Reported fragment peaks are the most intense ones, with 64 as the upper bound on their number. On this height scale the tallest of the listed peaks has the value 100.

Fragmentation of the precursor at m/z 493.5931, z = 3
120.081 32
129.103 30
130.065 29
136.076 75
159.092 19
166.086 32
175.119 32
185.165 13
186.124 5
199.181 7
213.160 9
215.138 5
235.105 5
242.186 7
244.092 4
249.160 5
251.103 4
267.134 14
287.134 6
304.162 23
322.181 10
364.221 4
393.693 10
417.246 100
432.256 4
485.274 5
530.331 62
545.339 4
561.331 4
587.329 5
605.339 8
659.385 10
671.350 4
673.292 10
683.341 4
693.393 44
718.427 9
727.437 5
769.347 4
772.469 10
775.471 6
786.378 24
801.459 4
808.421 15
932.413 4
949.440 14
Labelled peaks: 175.119 y1 | 304.162 y2 | 417.246 y3 | 530.331 y4 | 693.393 y5 | 808.421 y6 | 683.341 y10++ | 242.186 b2 | 485.274 b4 | 671.350 b5 | 786.378 b6 | 393.693 b6++ | 949.440 b7 | 287.134 y2-NH3 | 769.347 b6-NH3 | 932.413 b7-NH3 | 244.092 int EN | 136.076 Y immonium | 159.092 W immonium
Best candidate: LKENWDYLLER
Assignment confidence: 99%
Formula: C68H103N17O20 | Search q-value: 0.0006 | Protein's organism: Mus musculus | Precursor neutral mass: 1477.757 Da | Order taken from the database: E3-N4

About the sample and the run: This sample is of Mus musculus origin. Sample conditions: material: brain. Enzyme: trypsin. Measured on Q Exactive.